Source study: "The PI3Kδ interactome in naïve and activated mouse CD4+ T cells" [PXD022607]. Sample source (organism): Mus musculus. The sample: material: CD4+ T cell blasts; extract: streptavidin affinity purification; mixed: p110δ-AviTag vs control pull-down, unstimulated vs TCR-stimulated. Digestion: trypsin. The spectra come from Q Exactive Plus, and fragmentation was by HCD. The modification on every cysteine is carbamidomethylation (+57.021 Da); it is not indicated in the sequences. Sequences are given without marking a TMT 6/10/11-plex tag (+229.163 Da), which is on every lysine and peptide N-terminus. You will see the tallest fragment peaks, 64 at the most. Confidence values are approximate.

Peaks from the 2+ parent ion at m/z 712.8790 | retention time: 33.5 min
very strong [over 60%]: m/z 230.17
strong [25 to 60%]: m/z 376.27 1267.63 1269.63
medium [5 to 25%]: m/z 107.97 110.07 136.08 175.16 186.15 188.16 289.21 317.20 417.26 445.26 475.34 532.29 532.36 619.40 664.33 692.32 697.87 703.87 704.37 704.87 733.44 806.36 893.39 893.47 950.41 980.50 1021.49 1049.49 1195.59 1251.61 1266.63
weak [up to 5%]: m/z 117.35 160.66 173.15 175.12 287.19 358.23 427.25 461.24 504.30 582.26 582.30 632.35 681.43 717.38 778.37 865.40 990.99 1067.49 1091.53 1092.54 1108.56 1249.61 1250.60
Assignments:
* 376.27 = y1
* 475.34 = y2
* 532.36 = y3
* 619.40 = y4
* 733.44 = y5
* 893.47 = y6
* 980.50 = y7
* 1108.56 = y8
* 317.20 = b1
* 445.26 = b2
* 532.29 = b3
* 692.32 = b4
* 806.36 = b5
* 893.39 = b6
* 950.41 = b7
* 1049.49 = b8
* 1091.53 = y8-NH3
* 427.25 = b2-H2O
* 289.21 = a1
* 417.26 = a2
* 504.30 = a3
* 664.33 = a4
* 778.37 = a5
* 865.40 = a6
* 1021.49 = a8
* 703.87 = p-H2O++
* 230.17 = cleaved tag
* 1092.54 = y8-NH3 13C
Best hit: SQSCNSGVK
Match probability: 99%
Other possibilities: none
Monoisotopic mass: 1423.7495 Da; Mass error: -4.3 ppm; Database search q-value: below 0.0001; From protein: PHD finger protein 3 (Phf3, B2RQG2)